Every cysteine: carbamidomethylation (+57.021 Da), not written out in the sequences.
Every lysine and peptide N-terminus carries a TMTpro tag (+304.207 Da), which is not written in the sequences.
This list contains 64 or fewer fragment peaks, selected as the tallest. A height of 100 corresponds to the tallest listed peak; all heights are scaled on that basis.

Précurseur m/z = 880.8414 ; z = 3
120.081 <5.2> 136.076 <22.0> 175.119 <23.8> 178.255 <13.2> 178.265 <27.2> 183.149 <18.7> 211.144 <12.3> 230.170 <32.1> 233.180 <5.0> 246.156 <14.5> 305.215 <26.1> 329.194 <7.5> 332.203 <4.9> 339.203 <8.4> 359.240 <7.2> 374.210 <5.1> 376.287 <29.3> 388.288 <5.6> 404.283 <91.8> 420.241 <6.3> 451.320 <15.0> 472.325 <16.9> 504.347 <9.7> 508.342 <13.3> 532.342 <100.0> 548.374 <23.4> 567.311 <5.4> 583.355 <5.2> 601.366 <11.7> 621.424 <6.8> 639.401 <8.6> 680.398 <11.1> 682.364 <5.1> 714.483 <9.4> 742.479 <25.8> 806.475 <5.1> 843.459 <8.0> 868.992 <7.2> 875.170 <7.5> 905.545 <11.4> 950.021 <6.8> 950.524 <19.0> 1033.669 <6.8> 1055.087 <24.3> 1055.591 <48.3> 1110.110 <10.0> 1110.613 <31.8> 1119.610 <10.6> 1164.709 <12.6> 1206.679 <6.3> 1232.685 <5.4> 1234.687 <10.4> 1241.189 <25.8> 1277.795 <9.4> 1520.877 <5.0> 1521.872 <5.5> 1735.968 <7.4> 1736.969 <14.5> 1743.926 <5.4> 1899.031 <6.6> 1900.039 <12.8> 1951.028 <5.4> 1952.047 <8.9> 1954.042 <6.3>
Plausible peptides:
* VQPIYGGTNEIMKELIAR [99%]
Modified residues: only the fixed ones
Calculated monoisotopic mass: 2639.4966 Da
Precursor mass error: +2.2 ppm
Bonds covered: 13 of 17
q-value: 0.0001
Organism: Mus musculus
Measured neutral mass: 2639.502 Da
Annotated peaks: 136.08: Imm-Y, 175.12: y1, 183.15: internal-PI-CO, 211.14: internal-PI, 246.16: y2, 305.22: tag ion, 339.20: internal-QPI, 359.24: y3, 374.21: internal-PIY, 376.29: a1, 404.28: b1, 472.33: y4, 504.35: a2, 532.34: b2, 583.36: y5-H2O, 601.37: y5, 639.40: y8^2, 714.48: a4, 742.48: b4, 806.48: internal-EIMK, 875.17: parent-NH3^3, 905.55: b5, 950.02: y14^2, 1033.67: y6, 1055.09: y16^2, 1055.59: y16^2 M+1, 1110.11: y17-H2O^2, 1110.61: y17-NH3^2, 1164.71: y7, 1277.80: y8, 1520.88: y10, 1521.87: y10 M+1, 1735.97: y13, 1736.97: y13 M+1, 1899.03: y14, 1900.04: y14 M+1

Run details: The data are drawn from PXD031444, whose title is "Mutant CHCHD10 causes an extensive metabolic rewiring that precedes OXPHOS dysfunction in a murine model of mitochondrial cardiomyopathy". Origin (species): Mus musculus. Proteolytic enzyme: trypsin. Precursors were fragmented using HCD; instrument: Orbitrap Fusion Lumos.